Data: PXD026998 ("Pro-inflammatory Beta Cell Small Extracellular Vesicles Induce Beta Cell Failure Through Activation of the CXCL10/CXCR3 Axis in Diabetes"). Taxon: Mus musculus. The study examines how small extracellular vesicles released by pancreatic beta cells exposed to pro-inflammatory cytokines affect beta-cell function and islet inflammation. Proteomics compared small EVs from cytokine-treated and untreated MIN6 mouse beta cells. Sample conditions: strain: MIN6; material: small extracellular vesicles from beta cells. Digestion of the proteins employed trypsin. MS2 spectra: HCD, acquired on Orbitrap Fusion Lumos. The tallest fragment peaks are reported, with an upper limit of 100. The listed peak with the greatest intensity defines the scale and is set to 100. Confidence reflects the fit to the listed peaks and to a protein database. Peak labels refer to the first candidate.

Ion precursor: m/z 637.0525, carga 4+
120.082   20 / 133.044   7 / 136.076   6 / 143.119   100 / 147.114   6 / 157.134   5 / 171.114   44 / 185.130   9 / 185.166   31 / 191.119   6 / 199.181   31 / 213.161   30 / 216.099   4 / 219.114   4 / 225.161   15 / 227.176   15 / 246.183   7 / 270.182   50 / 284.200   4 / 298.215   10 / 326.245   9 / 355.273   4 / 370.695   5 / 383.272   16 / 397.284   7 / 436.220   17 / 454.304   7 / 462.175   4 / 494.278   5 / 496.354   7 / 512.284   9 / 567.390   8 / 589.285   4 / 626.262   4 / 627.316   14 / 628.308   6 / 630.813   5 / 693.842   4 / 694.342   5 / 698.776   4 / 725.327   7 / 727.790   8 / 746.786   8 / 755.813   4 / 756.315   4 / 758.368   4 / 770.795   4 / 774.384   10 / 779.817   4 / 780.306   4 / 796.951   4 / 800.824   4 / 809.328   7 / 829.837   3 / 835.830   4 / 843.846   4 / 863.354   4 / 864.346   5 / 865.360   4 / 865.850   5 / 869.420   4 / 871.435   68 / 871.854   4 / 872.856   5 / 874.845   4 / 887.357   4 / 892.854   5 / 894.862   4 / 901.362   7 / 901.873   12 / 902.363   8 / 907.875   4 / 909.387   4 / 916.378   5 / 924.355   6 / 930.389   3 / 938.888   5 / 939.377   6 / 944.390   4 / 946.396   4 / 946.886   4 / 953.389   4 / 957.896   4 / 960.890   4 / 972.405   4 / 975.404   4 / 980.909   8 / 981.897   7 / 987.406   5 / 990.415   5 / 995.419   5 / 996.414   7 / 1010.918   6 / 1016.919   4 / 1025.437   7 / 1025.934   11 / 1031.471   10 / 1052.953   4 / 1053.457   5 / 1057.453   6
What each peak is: -
Likeliest peptide: no confident match
Observed mass: 2544.181 Da